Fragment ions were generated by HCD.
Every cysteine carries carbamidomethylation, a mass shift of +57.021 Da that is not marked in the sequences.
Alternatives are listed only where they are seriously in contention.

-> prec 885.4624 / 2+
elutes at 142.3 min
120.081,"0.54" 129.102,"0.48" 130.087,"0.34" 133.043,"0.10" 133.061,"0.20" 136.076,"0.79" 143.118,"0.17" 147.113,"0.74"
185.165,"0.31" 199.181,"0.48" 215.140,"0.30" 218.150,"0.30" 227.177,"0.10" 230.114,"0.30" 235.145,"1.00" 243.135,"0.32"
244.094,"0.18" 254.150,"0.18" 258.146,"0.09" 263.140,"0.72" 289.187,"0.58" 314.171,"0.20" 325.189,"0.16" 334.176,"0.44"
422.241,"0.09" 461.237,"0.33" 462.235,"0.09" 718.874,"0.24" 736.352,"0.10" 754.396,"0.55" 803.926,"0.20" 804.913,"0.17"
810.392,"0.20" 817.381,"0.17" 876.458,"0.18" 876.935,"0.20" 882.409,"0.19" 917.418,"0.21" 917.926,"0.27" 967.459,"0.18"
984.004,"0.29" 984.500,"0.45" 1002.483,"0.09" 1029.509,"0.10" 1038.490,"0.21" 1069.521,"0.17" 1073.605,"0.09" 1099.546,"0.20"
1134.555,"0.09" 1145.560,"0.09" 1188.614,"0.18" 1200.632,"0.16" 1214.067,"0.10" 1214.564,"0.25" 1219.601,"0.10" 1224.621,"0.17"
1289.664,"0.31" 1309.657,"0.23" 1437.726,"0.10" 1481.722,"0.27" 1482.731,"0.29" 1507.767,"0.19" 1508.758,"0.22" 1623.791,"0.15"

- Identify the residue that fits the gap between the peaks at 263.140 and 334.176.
  Peak-to-peak difference 71.036; matches alanine (A), residue mass 71.037.

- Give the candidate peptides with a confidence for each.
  {"YVAFTDTERLIGDAAK": "99%"}

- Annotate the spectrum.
  120.081 is imm F | 129.102 is y1-H2O | 130.087 is y1-NH3 | 136.076 is imm Y | 147.113 is y1 | 199.181 is int(LI-CO) | 218.150 is y2 | 227.177 is int(LI) | 235.145 is a2 | 244.094 is int(GDA) | 263.140 is b2 | 289.187 is y3 | 334.176 is b3 | 461.237 is y5 | 718.874 is y13++ | 754.396 is y14++ | 803.926 is y15++ | 876.458 is precursor-H2O++ | 876.935 is precursor-NH3++ | 1073.605 is y10 | 1188.614 is y11 | 1289.664 is y12 | 1309.657 is b11 | 1481.722 is b13 | 1482.731 is b13 M+1 | 1507.767 is y14 | 1508.758 is y14 M+1 | 1623.791 is b15

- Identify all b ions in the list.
  b2, b3, b11, b13 and b15.

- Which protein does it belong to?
  Heat shock-related 70 kDa protein 2 (HSPA2, P54652), residues 42 to 57 (not unique: other genes encoding it, 4).